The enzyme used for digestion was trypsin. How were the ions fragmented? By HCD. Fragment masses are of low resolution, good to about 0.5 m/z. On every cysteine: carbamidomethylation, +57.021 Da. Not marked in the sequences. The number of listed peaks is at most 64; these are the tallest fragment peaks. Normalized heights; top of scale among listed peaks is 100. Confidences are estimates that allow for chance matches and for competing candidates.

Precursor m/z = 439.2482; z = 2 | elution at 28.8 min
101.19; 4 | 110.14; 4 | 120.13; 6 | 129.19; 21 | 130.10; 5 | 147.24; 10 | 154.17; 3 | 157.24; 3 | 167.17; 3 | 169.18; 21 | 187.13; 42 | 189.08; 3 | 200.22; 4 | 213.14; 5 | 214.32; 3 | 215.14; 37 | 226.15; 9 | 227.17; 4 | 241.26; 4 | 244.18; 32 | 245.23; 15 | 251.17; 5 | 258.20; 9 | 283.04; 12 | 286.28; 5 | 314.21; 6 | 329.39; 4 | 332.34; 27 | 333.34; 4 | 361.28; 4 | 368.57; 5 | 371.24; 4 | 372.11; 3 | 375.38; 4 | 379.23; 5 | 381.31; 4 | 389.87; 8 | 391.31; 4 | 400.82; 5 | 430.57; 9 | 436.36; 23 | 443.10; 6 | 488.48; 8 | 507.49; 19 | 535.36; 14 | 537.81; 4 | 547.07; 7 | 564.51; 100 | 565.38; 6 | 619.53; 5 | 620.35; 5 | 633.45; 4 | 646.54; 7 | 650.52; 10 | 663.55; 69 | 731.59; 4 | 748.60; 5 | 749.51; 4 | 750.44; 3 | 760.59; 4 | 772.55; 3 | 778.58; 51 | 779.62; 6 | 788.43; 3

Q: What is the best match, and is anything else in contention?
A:
  VDVGGFRK (very high, 99%)

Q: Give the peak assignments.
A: 147.24 [y1+] | 507.49 [y4+] | 564.51 [y5+] | 283.04 [y5++] | 663.55 [y6+] | 332.34 [y6++] | 778.58 [y7+] | 389.87 [y7++] | 215.14 [b2+] | 314.21 [b3+] | 371.24 [b4+] | 731.59 [b7+] | 129.19 [y1-H2O+] | 646.54 [y6-NH3+] | 760.59 [y7-H2O+] | 187.13 [a2+] | 430.57 [precursor-H2O++] | 120.13 [Imm-F] | 565.38 [y5+ isotope] | 779.62 [y7+ isotope]

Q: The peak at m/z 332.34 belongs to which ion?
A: For m/z 332.34, the assignment is y6++: the last 6 residues (VGGFRK), charge 2+.

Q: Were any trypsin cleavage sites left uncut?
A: The enzyme failed to cut after R7, giving a count of 1.